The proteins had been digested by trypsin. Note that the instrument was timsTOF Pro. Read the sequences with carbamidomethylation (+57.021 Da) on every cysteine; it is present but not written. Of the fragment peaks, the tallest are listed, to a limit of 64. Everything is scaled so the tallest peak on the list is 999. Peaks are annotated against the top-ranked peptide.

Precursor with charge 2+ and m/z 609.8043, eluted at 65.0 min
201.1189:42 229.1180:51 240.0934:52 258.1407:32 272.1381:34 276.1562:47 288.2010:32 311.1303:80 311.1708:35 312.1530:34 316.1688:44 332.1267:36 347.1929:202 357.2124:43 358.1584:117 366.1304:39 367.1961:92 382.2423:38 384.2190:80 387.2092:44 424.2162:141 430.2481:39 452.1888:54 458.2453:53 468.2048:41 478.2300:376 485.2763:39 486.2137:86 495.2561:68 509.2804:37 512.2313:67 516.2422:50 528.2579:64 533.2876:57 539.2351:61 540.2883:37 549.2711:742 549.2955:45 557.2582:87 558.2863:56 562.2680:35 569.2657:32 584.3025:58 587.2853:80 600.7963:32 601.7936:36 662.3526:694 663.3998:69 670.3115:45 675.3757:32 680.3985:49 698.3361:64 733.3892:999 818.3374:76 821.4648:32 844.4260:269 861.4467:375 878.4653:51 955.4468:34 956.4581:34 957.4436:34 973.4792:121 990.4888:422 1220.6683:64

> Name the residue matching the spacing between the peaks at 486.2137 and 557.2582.
For a gap of 71.0445, the match is alanine (A), with residue mass 71.0371.

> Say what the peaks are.
276.16 → y2 +EK
347.19 → y3 +A
478.23 → y4 +M
549.27 → y5 +A
662.35 → y6 +L
733.39 → y7 +A
367.20 → y7++
861.45 → y8 +Q
990.49 → y9 +E
229.12 → b2 +DL
358.16 → b3 +E
486.21 → b4 +Q
557.26 → b5 +A
258.14 → y2-H2O
844.43 → y8-NH3
973.48 → y9-NH3
468.20 → b4-H2O
600.80 → prec-H2O++
316.17 → internal-LAM
332.13 → internal-MAE

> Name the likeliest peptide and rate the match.
DLEQALAMAEK
Certainty: near certain

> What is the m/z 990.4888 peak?
The peak at m/z 990.4888 belongs to y9, i.e. the last 9 residues (EQALAMAEK), charge 1+.

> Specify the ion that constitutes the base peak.
The ion y7 gives the peak at m/z 733.3892; it corresponds to the last 7 residues (ALAMAEK), charge 1+.